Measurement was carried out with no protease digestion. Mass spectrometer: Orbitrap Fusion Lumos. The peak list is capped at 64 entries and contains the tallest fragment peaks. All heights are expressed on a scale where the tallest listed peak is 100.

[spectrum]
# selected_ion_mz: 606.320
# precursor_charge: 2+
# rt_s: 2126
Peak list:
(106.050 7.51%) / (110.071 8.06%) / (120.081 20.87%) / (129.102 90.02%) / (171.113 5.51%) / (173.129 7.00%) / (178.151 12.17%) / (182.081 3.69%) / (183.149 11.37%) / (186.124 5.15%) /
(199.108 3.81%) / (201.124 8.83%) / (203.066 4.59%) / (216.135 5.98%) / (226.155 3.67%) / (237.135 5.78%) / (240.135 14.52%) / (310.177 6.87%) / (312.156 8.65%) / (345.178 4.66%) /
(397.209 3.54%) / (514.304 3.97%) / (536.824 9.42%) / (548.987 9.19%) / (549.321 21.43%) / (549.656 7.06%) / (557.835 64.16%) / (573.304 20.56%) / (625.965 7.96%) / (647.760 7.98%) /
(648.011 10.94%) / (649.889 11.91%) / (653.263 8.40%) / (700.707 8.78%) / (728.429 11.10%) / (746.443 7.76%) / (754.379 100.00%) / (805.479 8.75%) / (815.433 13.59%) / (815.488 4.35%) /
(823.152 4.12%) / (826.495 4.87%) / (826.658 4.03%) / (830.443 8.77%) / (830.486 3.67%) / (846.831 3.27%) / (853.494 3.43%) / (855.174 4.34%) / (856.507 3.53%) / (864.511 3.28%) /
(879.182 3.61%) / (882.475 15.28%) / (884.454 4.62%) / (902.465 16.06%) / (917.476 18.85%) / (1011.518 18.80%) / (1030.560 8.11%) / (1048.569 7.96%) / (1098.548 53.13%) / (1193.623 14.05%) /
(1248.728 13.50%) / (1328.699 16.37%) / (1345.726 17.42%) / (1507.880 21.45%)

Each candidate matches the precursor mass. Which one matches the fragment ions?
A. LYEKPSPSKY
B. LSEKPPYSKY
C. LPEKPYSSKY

Select B (LSEKPPYSKY). The number of matched b and y ions is 7 for A, 11 for B and 7 for C.

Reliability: high, 99%
Ions assigned:
754.379 y6
1098.548 y9
573.304 int PPYSK
1011.518 y8
902.465 b8
882.475 y7
815.433 b7
201.124 b2
312.156 b3-18
1030.560 b9
173.129 a2
310.177 y2
345.178 int SEK
884.454 b8-18
182.081 y1
397.209 y3